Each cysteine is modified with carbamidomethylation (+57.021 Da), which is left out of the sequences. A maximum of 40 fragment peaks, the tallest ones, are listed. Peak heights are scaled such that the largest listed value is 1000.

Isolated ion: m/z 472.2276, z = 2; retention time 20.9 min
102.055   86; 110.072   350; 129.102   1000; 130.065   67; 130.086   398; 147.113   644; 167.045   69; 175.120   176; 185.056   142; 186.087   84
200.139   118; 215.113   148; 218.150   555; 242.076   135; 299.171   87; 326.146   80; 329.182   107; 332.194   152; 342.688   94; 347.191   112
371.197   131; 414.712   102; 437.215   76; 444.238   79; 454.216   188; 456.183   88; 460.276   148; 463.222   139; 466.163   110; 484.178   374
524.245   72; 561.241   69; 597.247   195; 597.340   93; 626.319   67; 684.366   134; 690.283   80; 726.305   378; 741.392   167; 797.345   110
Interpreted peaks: y(1) +K = 147.113; y(2) +A = 218.150; y(3) +E = 347.191; y(4) +L = 460.276; y(5) +H = 597.340; y(5)²⁺ = 299.171; y(6) +S = 684.366; y(6)²⁺ = 342.688; y(7) +G = 741.392; y(7)²⁺ = 371.197; y(8)²⁺ +S = 414.712; b(5) = 484.178; b(7) +LE = 726.305; b(8) +A = 797.345; y(1)-H2O = 129.102; y(1)-NH3 = 130.086; y(2)-H2O = 200.139; y(3)-H2O = 329.182; b(2)-H2O = 185.056; b(3)-H2O = 242.076; b(5)-H2O = 466.163; a(5) = 456.183; prec-H2O²⁺ = 463.222; Imm-E = 102.055; Imm-H = 110.072
Putative peptide: [+27.9949]-SSGSHLEAK [85%]; none of these [15%]
Mods: formylation on the N-terminus
Theoretical neutral mass: 942.4407 Da
Explained intensity: 78%
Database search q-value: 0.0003
Protein: Voltage-gated monoatomic cation channel TMEM109 (Tmem109, Q3UBX0)
Residues whose order the peaks leave open: none

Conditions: Origin (species): Mus musculus. Membrane preparations extracted with 100 mM Na2CO3 pH 11, pellets solubilized in ComplexioLyte91, short SDS-PAGE, in-gel tryptic digestion; nanoLC C18 reversed-phase, LTQ Orbitrap XL (also Q Exactive HF-X), label-free quantification. The sample: genotype: wild type; material: heart; extract: integral membrane fraction (carbonate-extracted); time: adult. Enzymatic digestion was performed using trypsin.